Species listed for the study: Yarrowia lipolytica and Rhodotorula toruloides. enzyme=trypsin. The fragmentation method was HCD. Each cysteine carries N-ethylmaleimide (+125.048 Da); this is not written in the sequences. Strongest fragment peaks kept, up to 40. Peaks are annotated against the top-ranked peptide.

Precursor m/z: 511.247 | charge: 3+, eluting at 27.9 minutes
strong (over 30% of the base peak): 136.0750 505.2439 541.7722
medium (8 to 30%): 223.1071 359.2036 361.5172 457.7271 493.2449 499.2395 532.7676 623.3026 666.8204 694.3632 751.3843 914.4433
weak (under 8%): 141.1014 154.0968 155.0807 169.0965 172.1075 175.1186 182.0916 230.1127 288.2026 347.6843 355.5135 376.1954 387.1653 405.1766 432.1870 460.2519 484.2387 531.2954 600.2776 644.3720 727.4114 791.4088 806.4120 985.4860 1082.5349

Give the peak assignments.
136.0750 (imm. Y) | 141.1014 (int. PA-CO) | 155.0807 (int. GP) | 169.0965 (int. PA) | 172.1075 (a2+) | 175.1186 (y1+) | 182.0916 (b2-H2O+) | 347.6843 (y6++) | 359.2036 (y3+) | 376.1954 (y7++) | 432.1870 (b4-H2O+) | 457.7271 (y8++) | 460.2519 (y4+) | 484.2387 (y9-H2O++) | 493.2449 (y9++) | 505.2439 (precursor-H2O+++) | 532.7676 (y10-H2O++) | 541.7722 (y10++) | 600.2776 (b6-H2O+) | 623.3026 (y11++) | 666.8204 (y12++) | 694.3632 (y6+) | 751.3843 (y7+) | 914.4433 (y8+) | 985.4860 (y9+) | 1082.5349 (y10+)

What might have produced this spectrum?
* QASYPAYGPHTPSR: 99%

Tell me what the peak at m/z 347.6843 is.
The ion y6++ accounts for m/z 347.6843: the last 6 residues (PHTPSR), charge 2+.

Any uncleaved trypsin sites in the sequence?
Missed sites: 0.

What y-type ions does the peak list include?
y1, y3, y4, y6, y7, y8, y9, y10, y11 and y12.

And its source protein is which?
Uncharacterized protein (FGENESH: predicted gene_7.277, A0A0K3CLE9, Rhodotorula toruloides), residues 152 to 165.